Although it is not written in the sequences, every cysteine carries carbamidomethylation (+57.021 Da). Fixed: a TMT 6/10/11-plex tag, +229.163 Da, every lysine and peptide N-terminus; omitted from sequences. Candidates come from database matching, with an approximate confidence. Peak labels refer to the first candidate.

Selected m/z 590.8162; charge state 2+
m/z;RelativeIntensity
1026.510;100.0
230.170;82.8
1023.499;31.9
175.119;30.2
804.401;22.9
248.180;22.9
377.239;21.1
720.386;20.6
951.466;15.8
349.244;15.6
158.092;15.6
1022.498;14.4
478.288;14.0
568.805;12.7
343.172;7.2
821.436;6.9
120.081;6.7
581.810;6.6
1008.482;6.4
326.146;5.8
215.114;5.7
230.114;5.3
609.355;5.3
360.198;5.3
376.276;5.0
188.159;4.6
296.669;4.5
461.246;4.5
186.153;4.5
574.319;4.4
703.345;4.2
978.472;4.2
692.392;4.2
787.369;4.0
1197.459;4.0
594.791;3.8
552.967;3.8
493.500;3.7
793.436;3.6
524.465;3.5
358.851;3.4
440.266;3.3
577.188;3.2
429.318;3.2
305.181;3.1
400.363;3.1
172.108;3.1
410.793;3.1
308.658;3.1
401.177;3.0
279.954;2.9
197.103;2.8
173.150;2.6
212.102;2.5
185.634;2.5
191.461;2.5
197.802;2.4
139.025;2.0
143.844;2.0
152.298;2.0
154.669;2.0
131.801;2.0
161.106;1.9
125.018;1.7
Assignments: y1 +R (175.119); y3 +QG (360.198); y4 +T (461.246); y6 +NQ (703.345); y7 +T (804.401); b1 +F (377.239); b2 +T (478.288); b4 +NQ (720.386); b5 +T (821.436); y1-NH3 (158.092); y2-NH3 (215.114); y3-NH3 (343.172); y7-NH3 (787.369); b3-H2O (574.319); a1 (349.244); a4 (692.392); a5 (793.436); precursor-H2O²⁺ (581.810); Imm-F (120.081); whole tag (230.170)
Candidate: FTNQTQGR - 95%
Mods: only the fixed ones; Precursor error: -1.8 ppm; Matched intensity: 47%

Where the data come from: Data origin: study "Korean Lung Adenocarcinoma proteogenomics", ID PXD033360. Species: Homo sapiens. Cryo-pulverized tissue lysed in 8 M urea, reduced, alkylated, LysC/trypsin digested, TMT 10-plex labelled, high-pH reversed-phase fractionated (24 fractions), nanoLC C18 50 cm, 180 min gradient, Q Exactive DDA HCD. Sample details: material: lung tissue; clinical group: never-smoker lung adenocarcinoma without EGFR or ALK alteration; extract: tryptic peptides, high-pH reversed-phase fraction, global proteome; fraction: 22. Protein cleavage by trypsin. Spectra from Q Exactive, fragmentation method HCD.